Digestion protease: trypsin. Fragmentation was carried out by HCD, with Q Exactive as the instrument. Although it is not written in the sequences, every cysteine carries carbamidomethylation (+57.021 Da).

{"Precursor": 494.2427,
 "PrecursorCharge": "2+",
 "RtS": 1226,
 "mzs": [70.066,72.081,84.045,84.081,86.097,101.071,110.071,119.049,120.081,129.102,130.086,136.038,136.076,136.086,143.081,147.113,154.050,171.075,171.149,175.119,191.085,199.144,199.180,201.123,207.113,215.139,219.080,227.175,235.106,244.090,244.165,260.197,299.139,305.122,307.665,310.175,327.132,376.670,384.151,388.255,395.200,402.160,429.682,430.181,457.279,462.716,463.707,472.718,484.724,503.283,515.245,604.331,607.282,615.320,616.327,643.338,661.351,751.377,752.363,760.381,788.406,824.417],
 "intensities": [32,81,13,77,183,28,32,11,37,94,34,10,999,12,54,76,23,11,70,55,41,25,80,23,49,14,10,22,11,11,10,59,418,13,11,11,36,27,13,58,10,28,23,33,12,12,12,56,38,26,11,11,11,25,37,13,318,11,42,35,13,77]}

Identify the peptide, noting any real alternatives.
YYGTDGALK, probability 99%

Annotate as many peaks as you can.
84.081 → K-NH3 immonium
86.097 → L/I immonium
129.102 → y(1)-H2O
130.086 → y(1)-NH3
136.076 → Y immonium
147.113 → y(1)
244.090 → int. DGA
260.197 → y(2)
299.139 → a(2)
327.132 → b(2)
384.151 → b(3)
388.255 → y(4)
503.283 → y(5)
604.331 → y(6)
643.338 → y(7)-H2O
661.351 → y(7)
824.417 → y(8)

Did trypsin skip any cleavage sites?
It has none.

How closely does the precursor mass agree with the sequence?
The error is -0.1 ppm relative to the theoretical m/z of 494.2427.